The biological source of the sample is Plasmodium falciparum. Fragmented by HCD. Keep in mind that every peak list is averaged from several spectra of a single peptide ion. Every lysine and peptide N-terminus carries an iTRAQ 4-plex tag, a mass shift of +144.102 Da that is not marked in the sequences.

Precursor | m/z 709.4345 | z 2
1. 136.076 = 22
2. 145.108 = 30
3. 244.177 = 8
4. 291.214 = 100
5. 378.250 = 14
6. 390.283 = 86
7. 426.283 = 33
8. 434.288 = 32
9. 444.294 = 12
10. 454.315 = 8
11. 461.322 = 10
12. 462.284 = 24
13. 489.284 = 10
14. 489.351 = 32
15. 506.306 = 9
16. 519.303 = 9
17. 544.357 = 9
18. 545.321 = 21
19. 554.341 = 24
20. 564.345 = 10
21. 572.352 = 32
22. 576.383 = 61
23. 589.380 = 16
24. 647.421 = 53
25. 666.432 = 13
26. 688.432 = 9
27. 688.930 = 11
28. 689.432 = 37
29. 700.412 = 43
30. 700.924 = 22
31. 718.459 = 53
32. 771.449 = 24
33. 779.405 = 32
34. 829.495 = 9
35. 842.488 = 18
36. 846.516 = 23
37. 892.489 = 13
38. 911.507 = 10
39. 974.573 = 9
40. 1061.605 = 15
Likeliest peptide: VLSQQAASVVK
P(correct): 99%
Mods: only the fixed ones | Formula: C57[13C]6H112N16[15N]2O18 | Theoretical neutral mass: 1416.8544 Da
Matched peaks:
291.21 → y1
390.28 → y2
489.35 → y3
576.38 → y4
647.42 → y5
718.46 → y6
846.52 → y7
974.57 → y8
1061.61 → y9
244.18 → b1
444.29 → b3
572.35 → b4
700.41 → b5
771.45 → b6
842.49 → b7
829.50 → y7-NH3
426.28 → b3-H2O
554.34 → b4-H2O
911.51 → b8-H2O
544.36 → a4
700.92 → prec-NH3++
145.11 → tag ion